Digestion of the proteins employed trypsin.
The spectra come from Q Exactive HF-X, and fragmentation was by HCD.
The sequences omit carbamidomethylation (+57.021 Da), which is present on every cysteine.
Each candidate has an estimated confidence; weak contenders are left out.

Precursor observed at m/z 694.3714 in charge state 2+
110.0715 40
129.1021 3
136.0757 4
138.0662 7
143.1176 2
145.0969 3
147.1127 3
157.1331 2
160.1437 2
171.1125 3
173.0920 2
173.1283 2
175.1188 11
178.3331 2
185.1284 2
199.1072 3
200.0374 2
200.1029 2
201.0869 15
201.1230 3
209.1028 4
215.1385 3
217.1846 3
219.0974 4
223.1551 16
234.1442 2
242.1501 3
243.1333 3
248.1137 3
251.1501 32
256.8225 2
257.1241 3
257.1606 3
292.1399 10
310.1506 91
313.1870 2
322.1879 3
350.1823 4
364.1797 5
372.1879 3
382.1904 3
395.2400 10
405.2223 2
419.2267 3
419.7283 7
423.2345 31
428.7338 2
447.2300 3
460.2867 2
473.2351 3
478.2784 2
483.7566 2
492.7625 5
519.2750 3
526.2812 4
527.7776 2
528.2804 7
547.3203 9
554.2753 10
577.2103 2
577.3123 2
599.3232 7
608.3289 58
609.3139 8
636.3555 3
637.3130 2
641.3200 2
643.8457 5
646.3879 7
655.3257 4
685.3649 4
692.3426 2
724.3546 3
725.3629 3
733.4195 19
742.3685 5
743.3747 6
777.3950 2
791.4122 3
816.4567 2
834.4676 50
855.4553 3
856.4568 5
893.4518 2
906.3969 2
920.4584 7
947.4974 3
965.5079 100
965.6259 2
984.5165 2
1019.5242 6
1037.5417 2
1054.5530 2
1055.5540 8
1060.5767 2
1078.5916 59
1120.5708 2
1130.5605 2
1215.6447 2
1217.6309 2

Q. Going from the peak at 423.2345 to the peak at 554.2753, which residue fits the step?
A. The gap amounts to 131.0408; the matching residue is methionine (M) at residue mass 131.0405.

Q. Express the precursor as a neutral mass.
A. 1386.728 Da [(m/z − 1.00728) × 2].

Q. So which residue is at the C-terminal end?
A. Arginine [R].

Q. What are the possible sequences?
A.
* TAHLMTSVSSVVR | 0.99

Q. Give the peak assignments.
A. 110.0715 = immonium H, 145.0969 = a2+, 173.0920 = b2+, 175.1188 = y1+, 209.1028 = internal AH, 223.1551 = internal HL-CO, 251.1501 = internal HL, 257.1606 = y2-NH3+, 292.1399 = b3-H2O+, 310.1506 = b3+, 322.1879 = internal AHL, 382.1904 = internal HLM, 395.2400 = a4+, 405.2223 = b4-H2O+, 423.2345 = b4+, 460.2867 = y4+, 526.2812 = a5+, 547.3203 = y5+, 554.2753 = b5+, 599.3232 = y11-H2O++, 608.3289 = y11++, 637.3130 = b6-H2O+, 643.8457 = y12++, 646.3879 = y6+, 655.3257 = b6+, 685.3649 = parent-H2O++, 733.4195 = y7+, 816.4567 = y8-H2O+, 834.4676 = y8+, 947.4974 = y9-H2O+, 965.5079 = y9+, 1060.5767 = y10-H2O+, 1078.5916 = y10+, 1215.6447 = y11+